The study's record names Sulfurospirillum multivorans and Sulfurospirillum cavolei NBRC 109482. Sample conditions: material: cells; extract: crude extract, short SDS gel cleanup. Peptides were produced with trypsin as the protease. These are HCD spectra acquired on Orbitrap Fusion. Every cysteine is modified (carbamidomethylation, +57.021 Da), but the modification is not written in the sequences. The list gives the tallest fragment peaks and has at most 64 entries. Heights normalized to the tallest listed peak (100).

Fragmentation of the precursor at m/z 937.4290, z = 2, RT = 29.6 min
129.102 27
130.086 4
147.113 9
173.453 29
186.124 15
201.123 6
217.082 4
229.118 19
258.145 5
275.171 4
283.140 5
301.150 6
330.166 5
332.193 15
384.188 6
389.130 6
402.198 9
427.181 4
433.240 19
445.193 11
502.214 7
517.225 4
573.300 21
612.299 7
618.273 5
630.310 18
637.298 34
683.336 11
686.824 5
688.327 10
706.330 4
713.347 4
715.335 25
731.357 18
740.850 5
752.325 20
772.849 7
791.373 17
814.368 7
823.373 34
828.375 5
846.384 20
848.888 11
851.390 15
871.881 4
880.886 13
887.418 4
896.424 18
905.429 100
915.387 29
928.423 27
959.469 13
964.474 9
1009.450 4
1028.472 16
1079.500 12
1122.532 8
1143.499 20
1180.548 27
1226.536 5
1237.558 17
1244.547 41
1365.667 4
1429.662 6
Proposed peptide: IDTDGKTDLYDGM[+15.9949]TGQK
Certainty: secure
Modifications: oxidation on M13 | Chemical formula: C77H124N20O32S | Calculated monoisotopic mass: 1872.8411 Da | Share of listed intensity explained: 92% | Source protein: DNA-directed RNA polymerase subunit beta (rpoB, A0AA86AJL6)
Assignments: y1-H2O (129.10) | y1-NH3 (130.09) | y1 (147.11) | internal GK (186.12) | a2 (201.12) | internal DT (217.08) | b2 (229.12) | y2-NH3 (258.15) | y2 (275.17) | internal DGK (301.15) | b3 (330.17) | y3 (332.19) | internal DTDG (389.13) | internal TDGK (402.20) | b4-H2O (427.18) | y4 (433.24) | b4 (445.19) | b5 (502.21) | y6-CH4SO (573.30) | b6-H2O (612.30) | b6 (630.31) | y6 (637.30) | y13-CH4SO++ (683.34) | y12++ (686.82) | y7-CH4SO (688.33) | y13-H2O++ (706.33) | b7-H2O (713.35) | y13++ (715.34) | b7 (731.36) | y14-CH4SO++ (740.85) | y7 (752.33) | y14++ (772.85) | y15-CH4SO++ (791.37) | y15-H2O++ (814.37) | y15++ (823.37) | b8-H2O (828.38) | b8 (846.38) | y16-CH4SO++ (848.89) | y8-CH4SO (851.39) | y16-H2O++ (871.88) | y16++ (880.89) | parent-CH4SO++ (905.43) | y8 (915.39) | parent-H2O++ (928.42) | b9 (959.47) | y9-CH4SO (964.47) | y9 (1028.47) | y10-CH4SO (1079.50) | b10 (1122.53) | y10 (1143.50) | y11-CH4SO (1180.55) | y11-H2O (1226.54) | b11 (1237.56) | y11 (1244.55) | y13-CH4SO (1365.67) | y13 (1429.66)